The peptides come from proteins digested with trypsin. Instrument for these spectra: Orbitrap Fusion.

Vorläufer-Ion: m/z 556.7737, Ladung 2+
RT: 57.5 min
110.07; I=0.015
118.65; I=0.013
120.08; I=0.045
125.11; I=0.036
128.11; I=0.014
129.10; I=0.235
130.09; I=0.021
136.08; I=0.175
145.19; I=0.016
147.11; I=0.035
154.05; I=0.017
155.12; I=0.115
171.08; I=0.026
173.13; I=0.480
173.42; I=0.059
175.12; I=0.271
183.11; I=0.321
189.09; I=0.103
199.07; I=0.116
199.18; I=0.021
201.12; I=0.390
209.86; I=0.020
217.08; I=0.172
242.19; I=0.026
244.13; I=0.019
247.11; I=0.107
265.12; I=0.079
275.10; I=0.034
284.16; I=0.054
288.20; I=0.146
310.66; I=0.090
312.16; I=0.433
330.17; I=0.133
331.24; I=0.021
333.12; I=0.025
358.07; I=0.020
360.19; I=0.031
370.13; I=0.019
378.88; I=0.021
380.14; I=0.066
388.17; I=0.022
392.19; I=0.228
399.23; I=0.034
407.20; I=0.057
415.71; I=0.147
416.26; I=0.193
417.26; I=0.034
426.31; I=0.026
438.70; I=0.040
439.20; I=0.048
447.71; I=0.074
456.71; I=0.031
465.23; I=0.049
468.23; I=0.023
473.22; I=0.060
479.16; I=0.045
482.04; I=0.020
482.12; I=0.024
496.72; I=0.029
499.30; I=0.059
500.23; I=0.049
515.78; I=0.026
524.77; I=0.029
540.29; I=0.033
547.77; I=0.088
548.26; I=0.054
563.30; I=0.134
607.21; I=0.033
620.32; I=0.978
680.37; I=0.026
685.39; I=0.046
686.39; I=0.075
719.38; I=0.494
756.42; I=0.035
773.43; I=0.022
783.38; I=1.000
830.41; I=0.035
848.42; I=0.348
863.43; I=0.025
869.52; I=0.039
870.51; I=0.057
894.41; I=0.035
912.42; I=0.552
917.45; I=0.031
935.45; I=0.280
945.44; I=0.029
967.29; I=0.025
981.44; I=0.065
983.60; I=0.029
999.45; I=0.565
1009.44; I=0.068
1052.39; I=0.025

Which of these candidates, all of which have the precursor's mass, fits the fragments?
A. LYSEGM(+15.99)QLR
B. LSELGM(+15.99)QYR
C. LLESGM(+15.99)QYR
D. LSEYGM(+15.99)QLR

Candidate D: LSEYGM(+15.99)QLR. b and y ions with a match: 8 for A, 9 for B, 3 for C and 14 for D.

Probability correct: 99%
Assigned peaks: y1 +R at 175.12, y2 +L at 288.20, y3 +Q at 416.26, y4 +M(+15.99) at 563.30, y5 +G at 620.32, y5^2+ at 310.66, y6 +Y at 783.38, y6^2+ at 392.19, y7 +E at 912.42, y7^2+ at 456.71, y8 +S at 999.45, y8^2+ at 500.23, b2 +LS at 201.12, b3 +E at 330.17, y3-NH3 at 399.23, y4-CH4SO at 499.30, y6-CH4SO at 719.38, y6-CH4SO^2+ at 360.19, y7-CH4SO at 848.42, y7-H2O at 894.41, y7-H2O^2+ at 447.71, y8-CH4SO at 935.45, y8-H2O at 981.44, b2-H2O at 183.11, b3-H2O at 312.16, a2 at 173.13, precursor-H2O^2+ at 547.77, precursor-NH3^2+ at 548.26, SE-CO internal at 189.09, SE-H2O internal at 199.07, SE internal at 217.08, GM(+15.99)Q internal at 333.12, SEY internal at 380.14, Y immonium at 136.08
Probably mixed in: KLLAPGAEAIK (2+), giving y1 at 147.11, y3 at 331.24, b4 at 426.31, y7 at 685.39, y8 at 756.42